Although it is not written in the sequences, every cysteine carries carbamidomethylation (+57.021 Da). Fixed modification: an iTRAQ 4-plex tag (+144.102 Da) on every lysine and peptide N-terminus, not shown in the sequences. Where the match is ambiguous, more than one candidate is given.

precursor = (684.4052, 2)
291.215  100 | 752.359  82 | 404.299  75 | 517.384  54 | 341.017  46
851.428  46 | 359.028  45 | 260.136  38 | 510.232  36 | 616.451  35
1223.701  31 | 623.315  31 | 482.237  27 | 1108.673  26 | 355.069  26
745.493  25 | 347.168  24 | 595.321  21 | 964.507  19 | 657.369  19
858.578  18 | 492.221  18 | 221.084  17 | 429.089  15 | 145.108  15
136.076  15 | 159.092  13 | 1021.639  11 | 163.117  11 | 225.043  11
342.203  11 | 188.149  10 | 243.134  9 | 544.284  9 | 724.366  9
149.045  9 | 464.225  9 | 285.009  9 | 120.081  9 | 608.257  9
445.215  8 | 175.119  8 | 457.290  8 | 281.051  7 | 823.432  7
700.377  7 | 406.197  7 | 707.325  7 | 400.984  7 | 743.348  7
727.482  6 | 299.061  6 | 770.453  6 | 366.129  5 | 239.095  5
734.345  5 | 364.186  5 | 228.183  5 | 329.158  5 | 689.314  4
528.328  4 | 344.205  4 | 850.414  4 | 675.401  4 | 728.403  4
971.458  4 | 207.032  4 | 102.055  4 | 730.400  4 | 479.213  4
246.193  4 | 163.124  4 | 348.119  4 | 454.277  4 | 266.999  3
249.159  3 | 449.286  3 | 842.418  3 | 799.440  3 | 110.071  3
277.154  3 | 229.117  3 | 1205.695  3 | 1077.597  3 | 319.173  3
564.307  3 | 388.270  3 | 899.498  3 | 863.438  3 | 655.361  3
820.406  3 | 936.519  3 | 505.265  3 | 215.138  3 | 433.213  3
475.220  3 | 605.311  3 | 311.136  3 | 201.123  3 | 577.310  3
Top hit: N[+0.9840]SYLEVLLK 0.99
PTMs: deamidation on N1
Chemical formula: C58[13C]6H106N12[15N]2O18
Mass error: +0.5 ppm
Explained intensity: 63%
Backbone bonds with an ion: 8 of 8
Protein: Protein disulfide-isomerase A6 (Pdia6, Q922R8)
Location: 314-322
Neutral mass: 1366.796 Da
Order not fixed by the main ion series: none
Fragment matches:
| m/z | ion |
|---|---|
| 102.055 | immonium E |
| 136.076 | immonium Y |
| 145.108 | intact tag |
| 201.123 | int EV-CO |
| 215.138 | int LE-CO |
| 229.117 | int EV |
| 243.134 | int LE |
| 249.159 | int YL-CO |
| 260.136 | b1 |
| 277.154 | int YL |
| 291.215 | y1 |
| 319.173 | a2 |
| 329.158 | b2-H2O |
| 342.203 | int LEV |
| 347.168 | b2 |
| 364.186 | int SYL |
| 404.299 | y2 |
| 406.197 | int YLE |
| 482.237 | a3 |
| 492.221 | b3-H2O |
| 505.265 | int YLEV |
| 510.232 | b3 |
| 517.384 | y3 |
| 595.321 | a4 |
| 605.311 | b4-H2O |
| 616.451 | y4 |
| 623.315 | b4 |
| 675.401 | p-H2O^2+ |
| 724.366 | a5 |
| 727.482 | y5-H2O |
| 734.345 | b5-H2O |
| 745.493 | y5 |
| 752.359 | b5 |
| 823.432 | a6 |
| 851.428 | b6 |
| 858.578 | y6 |
| 936.519 | a7 |
| 964.507 | b7 |
| 1021.639 | y7 |
| 1077.597 | b8 |
| 1108.673 | y8 |

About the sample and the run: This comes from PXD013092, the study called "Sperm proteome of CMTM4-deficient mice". Sampled organism(s): Mus musculus. The sample: material: sperm; itraq mix: Cmtm4 knockout and wild type. The peptides result from digestion with trypsin. Measured on Q Exactive.